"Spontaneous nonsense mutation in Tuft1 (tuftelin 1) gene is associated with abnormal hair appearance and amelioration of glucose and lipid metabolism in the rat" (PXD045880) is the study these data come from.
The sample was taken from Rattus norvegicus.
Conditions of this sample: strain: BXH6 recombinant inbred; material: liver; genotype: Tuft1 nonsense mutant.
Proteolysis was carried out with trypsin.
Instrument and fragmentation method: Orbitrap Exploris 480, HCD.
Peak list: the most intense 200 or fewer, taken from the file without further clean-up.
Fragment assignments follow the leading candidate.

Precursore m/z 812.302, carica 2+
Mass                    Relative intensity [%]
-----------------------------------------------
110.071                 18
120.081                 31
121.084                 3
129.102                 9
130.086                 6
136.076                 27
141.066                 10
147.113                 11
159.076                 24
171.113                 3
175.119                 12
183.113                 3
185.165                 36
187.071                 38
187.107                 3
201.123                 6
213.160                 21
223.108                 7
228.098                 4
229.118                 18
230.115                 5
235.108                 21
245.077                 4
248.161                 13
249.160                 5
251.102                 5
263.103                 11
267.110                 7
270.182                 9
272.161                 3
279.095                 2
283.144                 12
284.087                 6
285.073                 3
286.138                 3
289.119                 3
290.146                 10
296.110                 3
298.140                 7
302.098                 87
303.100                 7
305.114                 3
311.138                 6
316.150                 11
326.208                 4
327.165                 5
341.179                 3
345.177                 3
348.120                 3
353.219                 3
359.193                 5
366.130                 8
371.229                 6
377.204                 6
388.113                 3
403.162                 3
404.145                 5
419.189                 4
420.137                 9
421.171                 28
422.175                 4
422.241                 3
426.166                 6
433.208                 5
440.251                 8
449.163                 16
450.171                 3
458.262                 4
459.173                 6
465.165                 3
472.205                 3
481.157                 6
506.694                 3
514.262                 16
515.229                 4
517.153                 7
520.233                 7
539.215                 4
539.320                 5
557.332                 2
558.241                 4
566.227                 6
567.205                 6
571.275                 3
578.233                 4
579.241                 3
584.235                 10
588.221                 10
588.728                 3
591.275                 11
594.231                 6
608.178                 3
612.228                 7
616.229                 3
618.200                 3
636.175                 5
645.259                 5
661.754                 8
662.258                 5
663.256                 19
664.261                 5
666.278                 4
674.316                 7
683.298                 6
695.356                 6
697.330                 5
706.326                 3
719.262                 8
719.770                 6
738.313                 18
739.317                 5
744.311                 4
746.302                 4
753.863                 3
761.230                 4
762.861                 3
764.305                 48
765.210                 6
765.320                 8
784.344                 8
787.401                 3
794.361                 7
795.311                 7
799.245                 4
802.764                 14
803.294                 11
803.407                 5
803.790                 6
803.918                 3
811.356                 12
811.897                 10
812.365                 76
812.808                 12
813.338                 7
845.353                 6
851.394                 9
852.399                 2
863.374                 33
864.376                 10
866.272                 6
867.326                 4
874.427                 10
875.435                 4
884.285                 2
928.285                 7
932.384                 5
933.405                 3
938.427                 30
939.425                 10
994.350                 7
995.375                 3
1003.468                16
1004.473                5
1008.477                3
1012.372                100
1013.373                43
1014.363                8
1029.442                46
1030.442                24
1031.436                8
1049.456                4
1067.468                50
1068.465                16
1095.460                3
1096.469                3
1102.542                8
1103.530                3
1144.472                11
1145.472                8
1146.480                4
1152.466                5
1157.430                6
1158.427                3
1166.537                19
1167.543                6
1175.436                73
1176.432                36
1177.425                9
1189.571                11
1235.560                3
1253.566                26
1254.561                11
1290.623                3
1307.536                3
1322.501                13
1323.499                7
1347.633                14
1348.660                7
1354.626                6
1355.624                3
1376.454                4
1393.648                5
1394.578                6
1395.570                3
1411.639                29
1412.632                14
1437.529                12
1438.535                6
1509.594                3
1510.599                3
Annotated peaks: y1 +K at 147.113 | y2 +T at 248.161 | y3 +E at 377.204 | y4 +H at 514.262 | y5 +C(mmts) at 663.256 | y6 +T at 764.305 | y7 +V at 863.374 | y8 +C(mmts) at 1012.372 | y8++ at 506.694 | y9 +Y at 1175.436 | y9++ at 588.221 | y10 +F at 1322.501 | y10++ at 661.754 | y11 +D at 1437.529 | y11++ at 719.262 | b2 +GE at 187.071 | b3 +D at 302.098 | b4 +F at 449.163 | b5 +Y at 612.228 | b6 +C(mmts) at 761.230 | y1-H2O at 129.102 | y1-NH3 at 130.086 | y3-H2O at 359.193 | y6-H2O at 746.302 | y8-H2O at 994.350 | y9-H2O at 1157.430 | b3-H2O at 284.087 | a2 at 159.076 | a4 at 421.171 | a5 at 584.235 | prec-H2O++ at 803.294 | int. VT-H2O at 183.113 | int. VT at 201.123 | int. DF-CO at 235.108 | int. ED at 245.077 | int. DF at 263.103 | int. HE at 267.110 | int. FY-CO at 283.144 | int. FY at 311.138 | int. TC(mmts)H at 388.113 | int. DFY at 426.166 | int. TC(mmts)HE at 517.153 | imm(H) at 110.071 | imm(F) at 120.081 | imm(Y) at 136.076 | imm(F) isotope at 121.084 | b3 isotope at 303.100 | a4 isotope at 422.175 | b4 isotope at 450.171 | y9++ isotope at 588.728 | y10++ isotope at 662.258 | y5 isotope at 664.261 | y11++ isotope at 719.770 | prec-H2O++ isotope at 803.790 | y7 isotope at 864.376 | y8 isotope at 1013.373 | y9-H2O isotope at 1158.427 | y9 isotope at 1176.432 | y10 isotope at 1323.499 | y11 isotope at 1438.535
Possible peptides: {"GEDFYC(mmts)VTC(mmts)HETK": 0.99}
Mods: methylthio (MMTS) blocking on C6 and methylthio (MMTS) blocking on C9
Elemental formula: C67H98N16O23S4
Theoretical neutral mass: 1622.5874 Da
Share of listed intensity explained: 46%
Cleavages seen: 11 of 12
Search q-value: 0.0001
Protein match: Four and a half LIM domains protein 1 (Fhl1, Q9WUH4)
Location: 145-157
Organism: Rattus norvegicus
Residues whose order the peaks leave open: G1-E2